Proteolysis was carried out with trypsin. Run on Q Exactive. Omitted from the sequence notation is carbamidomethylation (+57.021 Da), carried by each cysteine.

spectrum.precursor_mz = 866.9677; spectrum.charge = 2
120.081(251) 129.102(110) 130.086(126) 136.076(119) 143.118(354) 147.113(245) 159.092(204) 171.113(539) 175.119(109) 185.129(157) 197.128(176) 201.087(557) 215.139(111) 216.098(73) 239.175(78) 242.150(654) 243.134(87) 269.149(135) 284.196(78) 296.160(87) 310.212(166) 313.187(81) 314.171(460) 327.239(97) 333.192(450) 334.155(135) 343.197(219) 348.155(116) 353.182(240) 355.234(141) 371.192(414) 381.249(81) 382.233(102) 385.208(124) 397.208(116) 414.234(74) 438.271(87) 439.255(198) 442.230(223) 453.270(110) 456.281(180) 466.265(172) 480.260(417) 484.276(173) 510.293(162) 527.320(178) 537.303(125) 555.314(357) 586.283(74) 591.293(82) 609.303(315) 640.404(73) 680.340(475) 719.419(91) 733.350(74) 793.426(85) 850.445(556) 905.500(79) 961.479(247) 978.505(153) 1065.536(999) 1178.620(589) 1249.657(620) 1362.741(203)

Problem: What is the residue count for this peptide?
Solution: It contains 16 residues.

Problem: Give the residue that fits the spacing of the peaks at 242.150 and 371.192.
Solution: Gap of 129.042 observed, consistent with residue mass 129.043 for glutamate (E).

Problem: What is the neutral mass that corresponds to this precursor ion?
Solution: Applying (m/z − 1.00728) × 2 yields 1731.921 Da.

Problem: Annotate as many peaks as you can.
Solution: 120.081 is imm(F) | 129.102 is y1-H2O | 130.086 is y1-NH3 | 143.118 is a2 | 147.113 is y1 | 159.092 is imm(W) | 171.113 is b2 | 185.129 is int. LA | 201.087 is int. AE | 215.139 is int. EL-CO | 216.098 is int. SQ | 242.150 is b3 | 243.134 is int. EL | 296.160 is int. LAE-H2O | 314.171 is int. LAE | 333.192 is y2 | 334.155 is int. FW | 343.197 is a4 | 348.155 is int. AEF | 353.182 is b4-H2O | 371.192 is b4 | 385.208 is int. AELA | 456.281 is a5 | 466.265 is b5-H2O | 480.260 is y3 | 484.276 is b5 | 527.320 is a6 | 537.303 is b6-H2O | 555.314 is b6 | 591.293 is y4-H2O | 609.303 is y4 | 680.340 is y5 | 793.426 is y6 | 850.445 is y7 | 961.479 is y8-NH3 | 978.505 is y8 | 1065.536 is y9 | 1178.620 is y10 | 1249.657 is y11 | 1362.741 is y12

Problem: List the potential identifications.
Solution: GLAELALSQGIAEFWK
ID confidence: near certain

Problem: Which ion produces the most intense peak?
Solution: m/z 1065.536 is y9: the last 9 residues (SQGIAEFWK), charge 1+.

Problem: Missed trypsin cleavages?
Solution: Zero missed sites.

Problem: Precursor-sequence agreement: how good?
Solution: Error in ppm: +0.7 (calculated m/z 866.9671).